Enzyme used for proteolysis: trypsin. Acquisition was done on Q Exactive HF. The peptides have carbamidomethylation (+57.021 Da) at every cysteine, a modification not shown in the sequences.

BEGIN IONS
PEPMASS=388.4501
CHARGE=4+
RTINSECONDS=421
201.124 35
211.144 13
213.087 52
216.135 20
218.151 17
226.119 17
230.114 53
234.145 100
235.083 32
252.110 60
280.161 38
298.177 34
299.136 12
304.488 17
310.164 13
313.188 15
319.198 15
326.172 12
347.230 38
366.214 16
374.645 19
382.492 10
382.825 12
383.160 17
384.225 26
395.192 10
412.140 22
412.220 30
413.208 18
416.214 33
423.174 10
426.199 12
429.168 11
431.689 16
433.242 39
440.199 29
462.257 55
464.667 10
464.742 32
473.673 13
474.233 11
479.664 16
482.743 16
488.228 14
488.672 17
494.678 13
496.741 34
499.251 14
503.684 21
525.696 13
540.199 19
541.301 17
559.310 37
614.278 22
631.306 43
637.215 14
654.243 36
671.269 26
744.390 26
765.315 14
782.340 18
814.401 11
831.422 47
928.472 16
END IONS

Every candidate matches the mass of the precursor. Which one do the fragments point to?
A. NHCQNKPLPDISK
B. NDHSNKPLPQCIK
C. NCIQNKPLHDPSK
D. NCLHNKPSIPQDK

Option A.

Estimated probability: 99%
Peak assignments:
- 234.15: y2
- 347.23: y3
- 462.26: y4
- 559.31: y5
- 280.16: y5(2+)
- 252.11: b2
- 412.14: b3
- 540.20: b4
- 654.24: b5
- 782.34: b6
- 440.20: b7(2+)
- 496.74: b8(2+)
- 216.14: y2-H2O
- 541.30: y5-H2O
- 235.08: b2-NH3
- 637.22: b5-NH3
- 765.32: b6-NH3
- 383.16: b6-NH3(2+)
- 431.69: b7-NH3(2+)
- 488.23: b8-NH3(2+)
- 201.12: internal IS
- 211.14: internal PL
- 213.09: internal PD
- 326.17: internal LPD